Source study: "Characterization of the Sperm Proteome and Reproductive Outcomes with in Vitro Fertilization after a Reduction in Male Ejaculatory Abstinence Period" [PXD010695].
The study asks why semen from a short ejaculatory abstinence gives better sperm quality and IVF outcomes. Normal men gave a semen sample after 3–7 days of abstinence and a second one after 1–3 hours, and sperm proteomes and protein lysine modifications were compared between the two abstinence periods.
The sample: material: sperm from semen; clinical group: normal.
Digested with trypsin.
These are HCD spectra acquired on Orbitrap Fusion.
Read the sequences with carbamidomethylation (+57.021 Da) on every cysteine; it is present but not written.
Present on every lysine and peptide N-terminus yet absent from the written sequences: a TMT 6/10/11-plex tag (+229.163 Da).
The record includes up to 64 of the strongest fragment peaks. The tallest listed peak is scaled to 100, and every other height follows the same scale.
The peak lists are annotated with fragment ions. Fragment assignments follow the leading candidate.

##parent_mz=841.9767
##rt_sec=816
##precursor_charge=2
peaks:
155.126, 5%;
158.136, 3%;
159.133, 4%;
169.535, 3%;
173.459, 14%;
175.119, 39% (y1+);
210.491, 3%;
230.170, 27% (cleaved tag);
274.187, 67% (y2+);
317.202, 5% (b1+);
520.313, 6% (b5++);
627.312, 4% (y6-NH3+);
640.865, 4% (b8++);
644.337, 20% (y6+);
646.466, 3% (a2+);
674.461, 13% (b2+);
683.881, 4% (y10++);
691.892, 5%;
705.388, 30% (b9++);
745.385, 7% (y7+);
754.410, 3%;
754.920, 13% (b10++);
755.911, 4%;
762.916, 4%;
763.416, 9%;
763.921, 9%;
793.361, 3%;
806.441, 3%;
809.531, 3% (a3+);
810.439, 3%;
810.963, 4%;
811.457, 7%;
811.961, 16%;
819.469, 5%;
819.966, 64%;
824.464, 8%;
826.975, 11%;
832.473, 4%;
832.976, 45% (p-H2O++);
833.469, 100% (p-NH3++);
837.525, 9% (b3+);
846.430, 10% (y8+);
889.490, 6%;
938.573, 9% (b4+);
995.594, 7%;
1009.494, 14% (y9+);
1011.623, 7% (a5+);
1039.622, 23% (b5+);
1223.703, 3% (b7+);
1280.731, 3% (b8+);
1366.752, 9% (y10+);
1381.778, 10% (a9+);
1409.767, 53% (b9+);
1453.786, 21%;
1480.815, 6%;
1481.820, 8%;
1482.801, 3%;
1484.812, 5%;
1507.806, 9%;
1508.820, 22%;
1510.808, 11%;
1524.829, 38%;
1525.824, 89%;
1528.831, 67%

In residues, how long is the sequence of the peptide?
11 amino acid residues.

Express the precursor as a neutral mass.
1681.939 Da, obtained as 2 × (m/z − 1.00728).

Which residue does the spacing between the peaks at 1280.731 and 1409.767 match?
The gap amounts to 129.036; the matching residue is glutamate (E) at residue mass 129.043.

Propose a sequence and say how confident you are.
SKYTTPSGEVR [0.99]